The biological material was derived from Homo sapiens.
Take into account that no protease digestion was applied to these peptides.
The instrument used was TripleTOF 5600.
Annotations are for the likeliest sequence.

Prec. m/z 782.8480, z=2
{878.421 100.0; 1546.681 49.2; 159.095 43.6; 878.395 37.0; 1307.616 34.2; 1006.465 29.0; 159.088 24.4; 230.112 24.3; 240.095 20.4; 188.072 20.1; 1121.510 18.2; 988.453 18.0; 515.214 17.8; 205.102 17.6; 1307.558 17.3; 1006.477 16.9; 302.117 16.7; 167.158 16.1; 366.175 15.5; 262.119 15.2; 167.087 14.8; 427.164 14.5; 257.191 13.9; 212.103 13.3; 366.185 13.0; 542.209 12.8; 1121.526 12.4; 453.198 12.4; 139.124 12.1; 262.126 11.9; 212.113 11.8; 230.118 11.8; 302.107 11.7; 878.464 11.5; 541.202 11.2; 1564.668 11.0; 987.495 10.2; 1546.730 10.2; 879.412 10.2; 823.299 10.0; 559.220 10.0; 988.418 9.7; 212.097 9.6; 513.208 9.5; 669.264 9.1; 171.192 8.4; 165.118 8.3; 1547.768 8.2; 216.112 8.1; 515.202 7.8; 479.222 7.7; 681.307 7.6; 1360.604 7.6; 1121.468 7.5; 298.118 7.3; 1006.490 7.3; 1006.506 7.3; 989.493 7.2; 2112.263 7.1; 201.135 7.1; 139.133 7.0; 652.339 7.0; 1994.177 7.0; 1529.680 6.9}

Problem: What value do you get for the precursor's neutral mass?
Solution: The value is 1563.681 Da, the product of (m/z − 1.00728) and 2.

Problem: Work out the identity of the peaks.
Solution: y1 at 205.102, y2 at 262.119, y7 at 878.421, y8 at 1006.477, y9 at 1121.510, b4 at 559.220, b11 at 1360.604, y8-H2O at 988.453, b2-H2O at 240.095, b3-NH3 at 427.164, b4-H2O at 541.202, b5-H2O at 669.264, a2 at 230.112, immonium W at 159.095

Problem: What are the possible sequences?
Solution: QEWDQPERSFGW
Match confidence: 0.99

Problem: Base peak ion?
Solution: m/z 878.421 is due to y7, that is, the last 7 residues (PERSFGW), charge 1+.

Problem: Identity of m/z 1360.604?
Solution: Assignment for m/z 1360.604: b11, i.e. the first 11 residues (QEWDQPERSFG), charge 1+.